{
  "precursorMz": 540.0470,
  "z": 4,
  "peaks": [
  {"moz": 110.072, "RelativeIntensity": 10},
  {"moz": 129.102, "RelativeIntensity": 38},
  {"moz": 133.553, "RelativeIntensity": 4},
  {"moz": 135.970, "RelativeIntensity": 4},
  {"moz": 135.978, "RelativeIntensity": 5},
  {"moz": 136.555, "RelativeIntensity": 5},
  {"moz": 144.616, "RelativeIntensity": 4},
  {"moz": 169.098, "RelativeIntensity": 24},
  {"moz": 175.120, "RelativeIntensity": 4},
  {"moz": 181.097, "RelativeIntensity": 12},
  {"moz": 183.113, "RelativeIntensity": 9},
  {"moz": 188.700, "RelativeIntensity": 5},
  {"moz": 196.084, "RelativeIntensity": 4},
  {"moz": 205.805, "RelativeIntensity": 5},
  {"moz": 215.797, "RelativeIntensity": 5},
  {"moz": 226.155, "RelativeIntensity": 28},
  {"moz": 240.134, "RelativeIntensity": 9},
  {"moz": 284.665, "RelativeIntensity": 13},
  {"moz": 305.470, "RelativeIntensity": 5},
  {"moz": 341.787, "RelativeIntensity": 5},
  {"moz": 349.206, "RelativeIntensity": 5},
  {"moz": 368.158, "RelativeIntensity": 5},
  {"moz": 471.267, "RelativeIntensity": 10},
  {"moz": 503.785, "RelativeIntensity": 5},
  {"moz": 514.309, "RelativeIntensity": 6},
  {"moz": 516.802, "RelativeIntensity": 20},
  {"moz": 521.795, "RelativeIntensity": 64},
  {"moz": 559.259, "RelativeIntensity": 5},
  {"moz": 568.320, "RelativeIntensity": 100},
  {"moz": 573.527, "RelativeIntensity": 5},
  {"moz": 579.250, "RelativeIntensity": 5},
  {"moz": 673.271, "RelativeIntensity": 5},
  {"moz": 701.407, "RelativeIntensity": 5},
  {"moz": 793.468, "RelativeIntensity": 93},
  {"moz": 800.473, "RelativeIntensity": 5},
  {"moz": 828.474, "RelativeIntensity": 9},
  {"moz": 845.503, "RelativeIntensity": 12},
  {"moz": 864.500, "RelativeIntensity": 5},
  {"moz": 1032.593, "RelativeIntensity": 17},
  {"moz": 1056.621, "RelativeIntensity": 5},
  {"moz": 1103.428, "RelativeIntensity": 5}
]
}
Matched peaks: 175.120 [y1] | 471.267 [y4] | 568.320 [y5] | 284.665 [y5^2] | 793.468 [y7] | 864.500 [y8] | 1032.593 [y10] | 516.802 [y10^2] | 183.113 [b2-H3PO4] | 701.407 [b7-H3PO4] | 800.473 [b8-H3PO4] | 514.309 [b10-H3PO4^2] | 169.098 [int PA] | 226.155 [int PK] | 240.134 [int PAA]
Best match: VT[Phospho]PPRPAVVQPAAPKPPAQR
How sure: probable, 90%
Not ruled out: none found
PTMs: phosphorylation on T2; Precursor mass error: -1.4 ppm; Intensity explained: 59%; Cleavages seen: 6 of 19; Residues whose order the peaks leave open: V1-Q10, P11-A12, P14-K15, P17-Q19

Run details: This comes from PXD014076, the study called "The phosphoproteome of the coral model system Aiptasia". Source species: Exaiptasia diaphana. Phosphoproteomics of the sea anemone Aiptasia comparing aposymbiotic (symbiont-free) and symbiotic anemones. The sample: material: whole anemones; extract: TiO2 phosphopeptide enrichment after high pH fractionation. Digestion enzyme: trypsin. Fragment m/z values are singly charged equivalents where a charge could be assigned, and as recorded otherwise.